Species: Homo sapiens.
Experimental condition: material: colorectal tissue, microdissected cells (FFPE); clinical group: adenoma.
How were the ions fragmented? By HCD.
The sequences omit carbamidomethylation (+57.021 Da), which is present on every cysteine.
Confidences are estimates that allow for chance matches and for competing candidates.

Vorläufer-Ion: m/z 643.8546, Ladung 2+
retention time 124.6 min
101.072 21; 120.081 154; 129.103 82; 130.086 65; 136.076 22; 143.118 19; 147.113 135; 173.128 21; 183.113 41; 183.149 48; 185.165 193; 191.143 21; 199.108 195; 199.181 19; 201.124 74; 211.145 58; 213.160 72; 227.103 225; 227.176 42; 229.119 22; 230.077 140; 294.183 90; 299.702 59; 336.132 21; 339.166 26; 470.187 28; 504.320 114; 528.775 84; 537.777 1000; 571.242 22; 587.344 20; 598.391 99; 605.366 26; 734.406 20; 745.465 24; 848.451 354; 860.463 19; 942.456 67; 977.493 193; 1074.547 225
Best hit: VLPEGGETPLFK
Match confidence: 98%
Alternatives: n/a
Modified residues: none; Formula: C60H95N13O18; Error: +2.2 ppm; Matched intensity: 81%; Neutral mass: 1285.695 Da
What each peak is: 537.777 is y10(2+); 848.451 is y8; 227.103 is internal PE; 1074.547 is y10; 199.108 is internal TP; 977.493 is y9; 185.165 is a2; 120.081 is imm(F); 147.113 is y1; 504.320 is y4; 294.183 is y2; 528.775 is y10-H2O(2+); 129.103 is y1-H2O; 213.160 is b2; 130.086 is y1-NH3; 211.145 is internal LP; 183.149 is internal LP-CO; 470.187 is internal PEGGE; 605.366 is y5; 734.406 is y6